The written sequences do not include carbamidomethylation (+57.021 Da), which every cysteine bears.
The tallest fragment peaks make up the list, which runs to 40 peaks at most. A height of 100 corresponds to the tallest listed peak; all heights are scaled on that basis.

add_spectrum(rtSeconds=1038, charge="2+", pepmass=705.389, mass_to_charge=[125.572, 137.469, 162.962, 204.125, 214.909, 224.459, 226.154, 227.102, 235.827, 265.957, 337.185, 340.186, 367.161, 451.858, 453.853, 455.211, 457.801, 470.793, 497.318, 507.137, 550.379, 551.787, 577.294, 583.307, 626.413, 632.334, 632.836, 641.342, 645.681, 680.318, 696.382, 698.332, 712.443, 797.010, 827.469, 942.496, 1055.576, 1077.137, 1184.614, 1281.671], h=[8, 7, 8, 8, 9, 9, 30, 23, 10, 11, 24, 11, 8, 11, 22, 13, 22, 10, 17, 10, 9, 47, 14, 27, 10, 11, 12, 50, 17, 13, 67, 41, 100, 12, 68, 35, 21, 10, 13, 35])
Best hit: KPEIDN[Deamidated]SKPRPK, 99%
PTMs: deamidation on N6 | Bond coverage: 8 of 11 | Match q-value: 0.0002
Marked peaks: y6 712.443, y7 827.469, prec-H2O(2+) 696.382, y11(2+) 641.342, b6 698.332, y8 942.496, y11 1281.671, b2 226.154, b5 583.307, b3-H2O 337.185, PE internal 227.102, y9 1055.576, y4 497.318, b6-H2O 680.318, y10 1184.614, PEID internal 455.211, b11(2+)+i 632.836, b11(2+) 632.334, PEI internal 340.186

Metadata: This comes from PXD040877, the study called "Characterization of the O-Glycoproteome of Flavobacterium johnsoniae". Sample species: Flavobacterium johnsoniae UW101. Sample details: strain: UW101; material: soluble fraction; extract: SDS-PAGE gel bands, trypsin digest. Protein cleavage by trypsin. The peptides were measured on Orbitrap Fusion Lumos.